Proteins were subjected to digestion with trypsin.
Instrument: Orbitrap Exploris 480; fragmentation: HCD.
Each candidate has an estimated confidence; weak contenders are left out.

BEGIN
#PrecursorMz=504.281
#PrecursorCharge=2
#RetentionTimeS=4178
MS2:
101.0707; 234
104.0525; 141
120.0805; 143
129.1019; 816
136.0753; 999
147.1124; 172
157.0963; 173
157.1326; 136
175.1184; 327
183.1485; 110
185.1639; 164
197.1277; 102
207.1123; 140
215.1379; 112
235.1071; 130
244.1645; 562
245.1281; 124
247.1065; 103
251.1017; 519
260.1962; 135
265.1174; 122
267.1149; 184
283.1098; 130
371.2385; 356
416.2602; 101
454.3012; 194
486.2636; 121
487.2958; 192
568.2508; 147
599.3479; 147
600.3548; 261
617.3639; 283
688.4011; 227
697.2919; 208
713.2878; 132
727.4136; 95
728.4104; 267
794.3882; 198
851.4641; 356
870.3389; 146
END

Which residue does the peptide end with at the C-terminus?
Lysine, K.

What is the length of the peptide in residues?
Peptide length = 9 residues.

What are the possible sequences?
GVYAYPIPK
Confidence: confident

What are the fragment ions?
{"imm. Y": 136.0753, "a2": 129.1019, "y2": 244.1645, "y7": 851.4641, "y5": 617.3639, "y6": 688.4011, "y4": 454.3012, "b2": 157.0963, "y1": 147.1124, "YA-CO internal": 207.1123, "YA internal": 235.1071}

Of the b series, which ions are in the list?
b2.

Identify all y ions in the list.
y1, y2, y4, y5, y6 and y7.

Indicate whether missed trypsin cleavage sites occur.
No missed sites.

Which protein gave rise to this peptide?
Uncharacterized protein (RL2198, Q1MH77, Rhizobium johnstonii), residues 86 to 94 (shared; other genes: 2).